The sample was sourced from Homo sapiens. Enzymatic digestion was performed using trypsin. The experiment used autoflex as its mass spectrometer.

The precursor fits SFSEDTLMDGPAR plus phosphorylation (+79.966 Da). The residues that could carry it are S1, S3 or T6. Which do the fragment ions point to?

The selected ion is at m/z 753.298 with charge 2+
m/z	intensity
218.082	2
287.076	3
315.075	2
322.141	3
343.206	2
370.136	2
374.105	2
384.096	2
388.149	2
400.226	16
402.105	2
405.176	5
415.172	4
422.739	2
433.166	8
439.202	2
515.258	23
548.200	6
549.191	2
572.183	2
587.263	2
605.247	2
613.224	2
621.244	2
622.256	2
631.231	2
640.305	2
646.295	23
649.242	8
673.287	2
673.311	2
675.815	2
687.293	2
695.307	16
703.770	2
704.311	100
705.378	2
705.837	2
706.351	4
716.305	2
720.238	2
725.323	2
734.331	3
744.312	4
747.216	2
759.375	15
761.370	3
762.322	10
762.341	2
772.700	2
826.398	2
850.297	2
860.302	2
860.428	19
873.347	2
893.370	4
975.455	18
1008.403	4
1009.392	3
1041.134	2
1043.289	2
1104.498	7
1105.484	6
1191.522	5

The ion evidence from b2 at 315.075 and y11 at 1191.522 matches a modified S1 and not a modification on S3. Agreement with y8 at 860.428, y9 at 975.455 and y10 at 1104.498 is found for S1 but not for T6. S1 is the modified position, so the peptide reads S[+79.9663]FSEDTLMDGPAR.

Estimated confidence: 95%
Peak assignments: [(287.076, "a2"), (315.075, "b2"), (343.206, "y3"), (374.105, "a3"), (384.096, "b3-H2O"), (400.226, "y4"), (402.105, "b3"), (433.166, "b4-H3PO4"), (515.258, "y5"), (548.200, "b5-H3PO4"), (587.263, "y11-H2O++"), (646.295, "y6"), (649.242, "b6-H3PO4"), (704.311, "precursor-H3PO4++"), (747.216, "b6"), (759.375, "y7"), (762.322, "b7-H3PO4"), (860.302, "b7"), (860.428, "y8"), (893.370, "b8-H3PO4"), (975.455, "y9"), (1008.403, "b9-H3PO4"), (1104.498, "y10"), (1191.522, "y11")]